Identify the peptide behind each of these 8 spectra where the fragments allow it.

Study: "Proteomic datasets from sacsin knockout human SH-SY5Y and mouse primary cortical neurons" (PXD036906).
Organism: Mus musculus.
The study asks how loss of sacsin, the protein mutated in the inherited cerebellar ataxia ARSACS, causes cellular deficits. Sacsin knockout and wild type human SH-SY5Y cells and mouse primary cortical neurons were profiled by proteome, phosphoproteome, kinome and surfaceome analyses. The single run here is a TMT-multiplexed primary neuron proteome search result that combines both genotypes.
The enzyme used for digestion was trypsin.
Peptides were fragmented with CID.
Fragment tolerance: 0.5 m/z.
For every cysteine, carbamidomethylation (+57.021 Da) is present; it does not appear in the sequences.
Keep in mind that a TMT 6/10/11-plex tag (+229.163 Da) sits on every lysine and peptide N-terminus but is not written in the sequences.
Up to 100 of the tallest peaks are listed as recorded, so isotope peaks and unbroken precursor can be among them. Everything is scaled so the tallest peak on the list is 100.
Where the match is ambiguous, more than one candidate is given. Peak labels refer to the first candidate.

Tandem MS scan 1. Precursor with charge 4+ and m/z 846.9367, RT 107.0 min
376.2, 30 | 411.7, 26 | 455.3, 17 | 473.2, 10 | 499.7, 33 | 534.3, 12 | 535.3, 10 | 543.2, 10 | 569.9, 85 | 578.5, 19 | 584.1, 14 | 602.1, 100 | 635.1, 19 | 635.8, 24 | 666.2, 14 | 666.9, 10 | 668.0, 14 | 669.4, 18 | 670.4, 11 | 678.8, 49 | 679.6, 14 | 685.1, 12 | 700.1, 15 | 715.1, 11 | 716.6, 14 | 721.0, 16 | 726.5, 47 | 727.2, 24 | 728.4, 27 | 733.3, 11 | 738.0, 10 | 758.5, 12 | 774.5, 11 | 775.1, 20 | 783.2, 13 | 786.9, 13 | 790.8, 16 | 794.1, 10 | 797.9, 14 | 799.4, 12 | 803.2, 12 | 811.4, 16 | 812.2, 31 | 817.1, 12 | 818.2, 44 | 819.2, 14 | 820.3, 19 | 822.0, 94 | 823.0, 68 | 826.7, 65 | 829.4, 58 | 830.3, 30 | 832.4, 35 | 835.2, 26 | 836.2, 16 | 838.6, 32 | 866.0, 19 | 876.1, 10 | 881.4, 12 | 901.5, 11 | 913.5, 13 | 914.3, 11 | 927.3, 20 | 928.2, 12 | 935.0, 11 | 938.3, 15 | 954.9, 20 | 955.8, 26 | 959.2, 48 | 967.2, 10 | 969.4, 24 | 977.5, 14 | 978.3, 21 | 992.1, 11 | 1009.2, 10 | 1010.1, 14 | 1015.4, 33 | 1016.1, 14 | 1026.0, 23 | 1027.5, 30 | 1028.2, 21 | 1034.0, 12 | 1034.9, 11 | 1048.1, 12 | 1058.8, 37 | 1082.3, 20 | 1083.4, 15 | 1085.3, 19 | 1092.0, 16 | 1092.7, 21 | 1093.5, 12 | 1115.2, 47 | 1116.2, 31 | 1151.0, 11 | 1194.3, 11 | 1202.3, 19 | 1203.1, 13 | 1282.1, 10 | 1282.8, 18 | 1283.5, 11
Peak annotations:
y11^2	602.1
y18^2	1015.4
y19^2	1058.8
y20^2	1115.2
y22^2	1194.3
b17^2	913.5
b18^2	978.3
b20^2	1092.0
b7-H2O	838.6
Ranking: {"GPGQVSTAASALSLDLQEVEPLGLPQAS[+79.9663]PSR": 0.80, "GPGQVSTAASALSLDLQEVEPLGLPQASPS[+79.9663]R": 0.10}

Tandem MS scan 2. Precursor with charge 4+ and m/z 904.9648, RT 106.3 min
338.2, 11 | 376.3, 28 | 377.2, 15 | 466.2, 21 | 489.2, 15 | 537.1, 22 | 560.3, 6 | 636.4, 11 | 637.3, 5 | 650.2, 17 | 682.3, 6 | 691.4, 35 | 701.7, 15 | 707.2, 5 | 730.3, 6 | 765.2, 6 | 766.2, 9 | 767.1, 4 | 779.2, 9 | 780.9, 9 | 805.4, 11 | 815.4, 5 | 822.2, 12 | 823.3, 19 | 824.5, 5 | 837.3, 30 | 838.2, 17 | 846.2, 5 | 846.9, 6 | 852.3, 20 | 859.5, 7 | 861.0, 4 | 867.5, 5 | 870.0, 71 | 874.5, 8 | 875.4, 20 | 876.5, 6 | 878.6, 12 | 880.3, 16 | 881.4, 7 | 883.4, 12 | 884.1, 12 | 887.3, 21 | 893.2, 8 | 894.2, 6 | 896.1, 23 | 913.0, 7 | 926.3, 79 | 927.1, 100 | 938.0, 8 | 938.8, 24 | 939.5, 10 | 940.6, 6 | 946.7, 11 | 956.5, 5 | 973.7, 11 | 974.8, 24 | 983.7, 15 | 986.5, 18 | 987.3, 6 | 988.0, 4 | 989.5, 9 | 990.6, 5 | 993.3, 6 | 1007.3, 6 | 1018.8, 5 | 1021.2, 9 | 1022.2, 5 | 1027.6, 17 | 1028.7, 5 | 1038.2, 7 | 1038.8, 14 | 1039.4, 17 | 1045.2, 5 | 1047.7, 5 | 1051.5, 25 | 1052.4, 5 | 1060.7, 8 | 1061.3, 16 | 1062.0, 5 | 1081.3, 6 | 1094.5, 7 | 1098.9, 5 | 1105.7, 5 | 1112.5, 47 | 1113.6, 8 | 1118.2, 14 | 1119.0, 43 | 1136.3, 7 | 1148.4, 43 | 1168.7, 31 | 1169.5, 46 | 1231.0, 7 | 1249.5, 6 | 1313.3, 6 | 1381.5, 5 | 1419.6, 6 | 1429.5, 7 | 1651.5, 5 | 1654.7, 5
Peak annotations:
y2	338.2
y3	466.2
y4	537.1
y5	650.2
y6	779.2
y7	880.3
y8	993.3
y11	1381.5
y11^2	691.4
y15^2	883.4
b12^2	805.4
b13^2	870.0
b14^2	926.3
b15^2	974.8
b18^2	1119.0
b20^2	1231.0
b23^2	1419.6
y15-H2O^2	874.5
y18^2 or b17^2	1061.3
y7 iso1	881.4
Ranking: {"LMQDDLHIVDSLELPTADPQYLTELAQYR": 0.99}
Modifications: only the fixed ones
Elemental formula: C158[13C]4H255N38[15N]O52S
Calculated mass: 3615.8334 Da
Bonds covered: 13 of 28
Stretches of unproven order: L1-L12, T16-D18, P19-Q20, Y28-R29

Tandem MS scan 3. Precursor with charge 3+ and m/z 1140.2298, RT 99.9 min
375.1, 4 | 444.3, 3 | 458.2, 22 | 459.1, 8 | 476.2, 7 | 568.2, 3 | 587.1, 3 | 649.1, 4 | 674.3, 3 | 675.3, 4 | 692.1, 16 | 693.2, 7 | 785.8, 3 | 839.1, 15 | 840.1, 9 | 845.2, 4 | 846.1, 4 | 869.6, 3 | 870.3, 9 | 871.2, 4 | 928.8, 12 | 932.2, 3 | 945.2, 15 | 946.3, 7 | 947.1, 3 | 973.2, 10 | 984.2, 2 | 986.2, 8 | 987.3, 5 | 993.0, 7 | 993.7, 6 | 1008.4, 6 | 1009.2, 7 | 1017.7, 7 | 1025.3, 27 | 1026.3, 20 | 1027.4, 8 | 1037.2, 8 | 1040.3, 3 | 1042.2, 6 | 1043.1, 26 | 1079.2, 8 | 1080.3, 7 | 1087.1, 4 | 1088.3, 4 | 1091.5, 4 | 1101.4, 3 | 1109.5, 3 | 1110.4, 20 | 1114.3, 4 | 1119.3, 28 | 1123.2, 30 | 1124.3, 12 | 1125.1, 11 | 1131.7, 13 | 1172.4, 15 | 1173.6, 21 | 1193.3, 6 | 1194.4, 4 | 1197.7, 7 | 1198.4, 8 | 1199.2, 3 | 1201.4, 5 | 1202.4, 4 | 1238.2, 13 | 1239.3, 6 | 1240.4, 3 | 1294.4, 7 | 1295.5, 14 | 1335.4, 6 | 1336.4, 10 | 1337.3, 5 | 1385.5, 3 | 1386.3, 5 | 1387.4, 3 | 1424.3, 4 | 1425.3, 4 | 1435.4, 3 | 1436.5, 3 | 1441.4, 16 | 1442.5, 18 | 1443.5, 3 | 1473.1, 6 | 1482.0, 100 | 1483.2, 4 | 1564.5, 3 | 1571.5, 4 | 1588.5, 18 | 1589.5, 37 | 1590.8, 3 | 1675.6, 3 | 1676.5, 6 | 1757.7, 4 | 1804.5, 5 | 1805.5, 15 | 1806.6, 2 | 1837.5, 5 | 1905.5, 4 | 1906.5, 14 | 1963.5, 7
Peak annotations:
y4	458.2
y9	1025.3
y10	1172.4
y11	1335.4
y23^2	1294.4
b7	945.2
b11	1385.5
b12	1442.5
b16^2	928.8
b17^2	993.0
b15-H2O^2 or b15-NH3^2	870.3
y4 iso1	459.1
b7 iso1	946.3
y9 iso1	1026.3
b12 iso1	1443.5
Ranking: {"VGDTNDNPPVFGQSVVEVYFPENNIPGER": 0.90}
Modifications: only the fixed ones
Elemental formula: C149[13C]4H229N38[15N]O50
Calculated mass: 3417.6680 Da
Bonds covered: 10 of 28
Stretches of unproven order: V1-D6, P8-F11, Q13-V16, P21-I25, P26-R29

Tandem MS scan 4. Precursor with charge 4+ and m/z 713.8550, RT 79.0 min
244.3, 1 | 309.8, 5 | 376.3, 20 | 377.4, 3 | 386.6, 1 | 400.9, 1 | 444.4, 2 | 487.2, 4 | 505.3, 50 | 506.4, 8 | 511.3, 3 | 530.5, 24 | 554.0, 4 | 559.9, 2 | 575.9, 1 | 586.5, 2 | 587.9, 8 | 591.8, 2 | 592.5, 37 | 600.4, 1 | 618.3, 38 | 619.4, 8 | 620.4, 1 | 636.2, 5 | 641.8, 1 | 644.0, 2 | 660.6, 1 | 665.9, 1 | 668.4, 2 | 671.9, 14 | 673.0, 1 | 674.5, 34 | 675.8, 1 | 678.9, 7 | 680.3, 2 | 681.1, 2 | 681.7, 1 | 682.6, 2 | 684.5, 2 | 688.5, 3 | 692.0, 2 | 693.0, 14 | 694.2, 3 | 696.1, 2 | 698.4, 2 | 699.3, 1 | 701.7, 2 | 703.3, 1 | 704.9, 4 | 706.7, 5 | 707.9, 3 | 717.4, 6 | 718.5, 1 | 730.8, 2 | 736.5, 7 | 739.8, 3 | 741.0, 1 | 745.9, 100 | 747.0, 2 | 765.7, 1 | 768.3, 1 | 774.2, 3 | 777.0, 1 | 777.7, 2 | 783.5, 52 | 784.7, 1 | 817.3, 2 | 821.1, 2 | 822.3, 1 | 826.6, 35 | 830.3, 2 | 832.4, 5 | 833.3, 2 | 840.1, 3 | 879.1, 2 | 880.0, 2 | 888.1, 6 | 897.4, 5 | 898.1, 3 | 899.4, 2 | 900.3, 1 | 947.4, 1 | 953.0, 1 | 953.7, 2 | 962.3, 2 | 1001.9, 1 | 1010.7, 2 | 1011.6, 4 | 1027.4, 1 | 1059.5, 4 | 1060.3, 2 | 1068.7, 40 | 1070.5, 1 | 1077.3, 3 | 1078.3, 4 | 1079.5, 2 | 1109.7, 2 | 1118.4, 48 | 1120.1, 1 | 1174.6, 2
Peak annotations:
y1	376.3
y2	505.3
y3	618.3
y3^2	309.8
y4	717.4
y12^2	840.1
y13^2	897.4
b8	1059.5
b8^2	530.5
b14^3	592.5
b16^3	674.5
b17^2	1068.7
b18^2	1118.4
b18^3	745.9
b19^3	783.5
b20^3	826.6
y1 iso1	377.4
y2 iso1	506.4
y3 iso1	619.4
y4 iso1	718.5
Ranking: {"RESVVSGDDRAEEDMDDVLEK": 0.99}
Modifications: only the fixed ones
Elemental formula: C111[13C]8H196N30[15N]2O46S
Calculated mass: 2851.3911 Da
Bonds covered: 8 of 20
Stretches of unproven order: R1-D8, R10-D14, M15-D16

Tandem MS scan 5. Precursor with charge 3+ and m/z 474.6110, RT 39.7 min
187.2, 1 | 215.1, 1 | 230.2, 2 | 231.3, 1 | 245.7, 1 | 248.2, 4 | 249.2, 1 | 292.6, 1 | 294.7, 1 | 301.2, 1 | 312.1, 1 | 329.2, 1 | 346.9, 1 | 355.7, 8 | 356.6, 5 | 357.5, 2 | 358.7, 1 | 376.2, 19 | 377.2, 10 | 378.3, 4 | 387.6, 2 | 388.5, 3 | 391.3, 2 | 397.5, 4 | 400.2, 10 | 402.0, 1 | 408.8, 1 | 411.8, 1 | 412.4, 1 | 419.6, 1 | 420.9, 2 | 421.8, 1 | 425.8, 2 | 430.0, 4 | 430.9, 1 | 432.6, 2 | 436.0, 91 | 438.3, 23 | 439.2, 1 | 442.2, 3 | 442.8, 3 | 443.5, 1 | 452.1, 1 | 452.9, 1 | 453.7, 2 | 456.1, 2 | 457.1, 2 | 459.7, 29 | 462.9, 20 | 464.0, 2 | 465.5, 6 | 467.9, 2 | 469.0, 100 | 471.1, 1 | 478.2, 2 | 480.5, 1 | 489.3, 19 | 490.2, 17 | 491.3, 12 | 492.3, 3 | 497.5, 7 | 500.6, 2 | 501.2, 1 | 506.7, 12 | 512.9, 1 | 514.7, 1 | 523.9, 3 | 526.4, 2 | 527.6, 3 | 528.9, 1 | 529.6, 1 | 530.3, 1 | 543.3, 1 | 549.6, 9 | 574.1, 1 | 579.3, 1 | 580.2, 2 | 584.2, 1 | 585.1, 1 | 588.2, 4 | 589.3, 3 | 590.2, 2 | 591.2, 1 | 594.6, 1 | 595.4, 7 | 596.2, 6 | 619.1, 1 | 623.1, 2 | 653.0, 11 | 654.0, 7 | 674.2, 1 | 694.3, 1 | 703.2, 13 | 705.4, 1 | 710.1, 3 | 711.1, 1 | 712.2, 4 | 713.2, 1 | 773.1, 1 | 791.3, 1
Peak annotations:
y1	376.2
y2	462.9
y4	710.1
y4^2	355.7
b4	712.2
b5^2	400.2
y2 iso1	464.0
y4 iso1	711.1
b4 iso1	713.2
Ranking: {"IQLQSCSK": 0.98}
Modifications: only the fixed ones
Elemental formula: C55[13C]8H110N14[15N]2O18S
Calculated mass: 1420.8114 Da
Bonds covered: 4 of 7
Stretches of unproven order: I1-Q4

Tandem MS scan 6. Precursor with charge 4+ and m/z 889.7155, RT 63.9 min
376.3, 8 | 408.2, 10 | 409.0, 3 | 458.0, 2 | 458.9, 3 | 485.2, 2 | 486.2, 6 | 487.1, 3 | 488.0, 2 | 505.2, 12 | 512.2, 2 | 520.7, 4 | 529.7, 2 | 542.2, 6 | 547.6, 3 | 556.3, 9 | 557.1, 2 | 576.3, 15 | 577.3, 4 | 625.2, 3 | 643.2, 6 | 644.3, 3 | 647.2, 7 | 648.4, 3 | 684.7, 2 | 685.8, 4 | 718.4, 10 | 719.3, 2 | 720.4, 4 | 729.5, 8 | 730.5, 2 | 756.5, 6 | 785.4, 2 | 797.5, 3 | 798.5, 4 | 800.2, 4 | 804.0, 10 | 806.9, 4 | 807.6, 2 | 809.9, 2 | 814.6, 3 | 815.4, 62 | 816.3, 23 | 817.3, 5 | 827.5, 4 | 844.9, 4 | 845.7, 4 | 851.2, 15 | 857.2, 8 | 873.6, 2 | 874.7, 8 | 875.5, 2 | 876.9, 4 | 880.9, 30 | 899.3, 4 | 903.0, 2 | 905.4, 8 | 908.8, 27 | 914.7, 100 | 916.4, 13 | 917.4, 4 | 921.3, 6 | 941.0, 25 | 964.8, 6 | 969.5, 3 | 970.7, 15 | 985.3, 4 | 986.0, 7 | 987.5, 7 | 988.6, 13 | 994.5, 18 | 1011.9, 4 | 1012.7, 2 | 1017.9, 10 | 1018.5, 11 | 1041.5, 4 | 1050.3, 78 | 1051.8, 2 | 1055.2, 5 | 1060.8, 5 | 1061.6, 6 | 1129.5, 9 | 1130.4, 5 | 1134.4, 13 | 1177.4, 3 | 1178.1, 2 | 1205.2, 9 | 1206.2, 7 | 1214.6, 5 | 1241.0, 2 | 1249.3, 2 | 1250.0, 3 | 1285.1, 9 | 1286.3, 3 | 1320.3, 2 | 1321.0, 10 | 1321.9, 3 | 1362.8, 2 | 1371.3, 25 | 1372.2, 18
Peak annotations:
y1	376.3
y2	505.2
y3	576.3
y4	647.2
y5	718.4
y6	815.4
y6^2	408.2
y7	916.4
y8	987.5
b9	1129.5
b16^2	1050.3
b18^2	1134.4
b22^2	1285.1
b24^2	1371.3
y8-H2O	969.5
y21-H2O^2	1205.2
y3 iso1	577.3
y4 iso1	648.4
y5 iso1	719.3
y6 iso1	816.3
y7 iso1	917.4
b9 iso1	1130.4
Ranking: {"EELQANGSAPAADKEEPASGSAATPAAAEK": 0.99}
Modifications: only the fixed ones
Elemental formula: C142[13C]12H250N37[15N]3O55
Calculated mass: 3554.8309 Da
Bonds covered: 11 of 29
Stretches of unproven order: E1-A9, P10-E16, P17-A18, S19-A22

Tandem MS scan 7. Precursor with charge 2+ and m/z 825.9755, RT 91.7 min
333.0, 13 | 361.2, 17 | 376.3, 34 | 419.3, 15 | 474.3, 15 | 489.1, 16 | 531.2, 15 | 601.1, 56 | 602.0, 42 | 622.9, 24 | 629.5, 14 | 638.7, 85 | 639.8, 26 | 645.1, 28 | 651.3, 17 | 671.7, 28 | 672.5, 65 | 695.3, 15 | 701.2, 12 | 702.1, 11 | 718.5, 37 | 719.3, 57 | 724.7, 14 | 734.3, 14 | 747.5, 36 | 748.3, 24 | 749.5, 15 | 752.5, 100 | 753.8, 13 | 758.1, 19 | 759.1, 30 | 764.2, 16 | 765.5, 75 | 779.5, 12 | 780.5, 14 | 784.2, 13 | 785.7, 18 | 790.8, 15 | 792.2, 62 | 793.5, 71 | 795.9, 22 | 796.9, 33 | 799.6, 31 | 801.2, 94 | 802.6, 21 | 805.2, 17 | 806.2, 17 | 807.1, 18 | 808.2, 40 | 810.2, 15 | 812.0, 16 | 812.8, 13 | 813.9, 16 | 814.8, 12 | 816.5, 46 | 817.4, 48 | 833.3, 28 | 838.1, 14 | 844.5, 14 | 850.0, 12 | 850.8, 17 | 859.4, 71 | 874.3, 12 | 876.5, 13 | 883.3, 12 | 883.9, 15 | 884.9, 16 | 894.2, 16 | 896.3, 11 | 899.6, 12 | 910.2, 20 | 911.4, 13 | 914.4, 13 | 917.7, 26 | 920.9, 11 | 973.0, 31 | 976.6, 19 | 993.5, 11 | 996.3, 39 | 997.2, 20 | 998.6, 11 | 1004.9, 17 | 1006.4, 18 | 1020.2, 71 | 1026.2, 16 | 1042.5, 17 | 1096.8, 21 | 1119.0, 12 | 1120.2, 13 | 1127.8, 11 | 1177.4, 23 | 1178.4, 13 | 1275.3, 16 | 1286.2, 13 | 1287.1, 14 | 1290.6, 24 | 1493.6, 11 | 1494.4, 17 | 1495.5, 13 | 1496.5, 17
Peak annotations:
y1	376.3
y2	489.1
y5	859.4
y6	1006.4
y8	1177.4
y9	1290.6
b1	361.2
b2	474.3
b3	531.2
b4	645.1
b5	792.2
b7	976.6
b9	1275.3
a1	333.0
precursor-H2O^2	816.5
y8 iso1	1178.4
Ranking: {"MIGNFPSWLK": 0.90}
Modifications: only the fixed ones
Elemental formula: C73[13C]8H125N15[15N]2O17S
Calculated mass: 1649.9369 Da
Bonds covered: 8 of 9
Stretches of unproven order: P6-S7

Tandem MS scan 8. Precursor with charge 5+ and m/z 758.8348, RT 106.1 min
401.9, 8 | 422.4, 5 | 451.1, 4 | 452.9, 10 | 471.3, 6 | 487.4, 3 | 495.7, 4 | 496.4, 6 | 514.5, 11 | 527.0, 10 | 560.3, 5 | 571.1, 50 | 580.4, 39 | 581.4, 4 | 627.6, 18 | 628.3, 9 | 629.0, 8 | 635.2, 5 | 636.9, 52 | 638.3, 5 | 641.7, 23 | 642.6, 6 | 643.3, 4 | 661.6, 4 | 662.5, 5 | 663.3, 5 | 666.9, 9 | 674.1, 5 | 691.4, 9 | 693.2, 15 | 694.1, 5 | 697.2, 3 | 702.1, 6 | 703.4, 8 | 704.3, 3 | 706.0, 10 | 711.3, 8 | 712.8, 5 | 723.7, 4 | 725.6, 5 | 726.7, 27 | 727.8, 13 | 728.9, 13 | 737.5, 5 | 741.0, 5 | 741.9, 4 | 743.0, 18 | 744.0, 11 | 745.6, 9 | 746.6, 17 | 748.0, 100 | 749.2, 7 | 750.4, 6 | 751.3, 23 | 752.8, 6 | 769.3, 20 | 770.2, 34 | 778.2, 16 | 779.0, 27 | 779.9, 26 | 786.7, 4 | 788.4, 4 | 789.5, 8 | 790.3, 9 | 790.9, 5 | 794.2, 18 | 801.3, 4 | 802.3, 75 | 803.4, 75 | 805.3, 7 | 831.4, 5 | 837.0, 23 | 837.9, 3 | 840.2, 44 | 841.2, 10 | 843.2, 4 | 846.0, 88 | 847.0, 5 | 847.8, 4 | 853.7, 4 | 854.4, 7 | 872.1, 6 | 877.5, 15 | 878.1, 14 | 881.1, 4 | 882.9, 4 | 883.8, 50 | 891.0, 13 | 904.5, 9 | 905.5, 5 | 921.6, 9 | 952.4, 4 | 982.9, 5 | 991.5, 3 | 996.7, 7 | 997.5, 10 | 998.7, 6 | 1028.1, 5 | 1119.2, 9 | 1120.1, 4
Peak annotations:
y5	802.3
y6^2	580.4
y7^2	636.9
y9^2	743.0
y18^3	837.0
b6	904.5
b7	991.5
b6 iso1	905.5
Ranking: {"AFLLMVSQYQQPQENEVAVLLKPISEK": 0.99}
Modifications: only the fixed ones
Elemental formula: C165[13C]12H288N37[15N]3O48S
Calculated mass: 3789.1359 Da
Bonds covered: 7 of 26
Stretches of unproven order: A1-V6, Q8-Y9, Q10-A18, V19-L20, P23-K27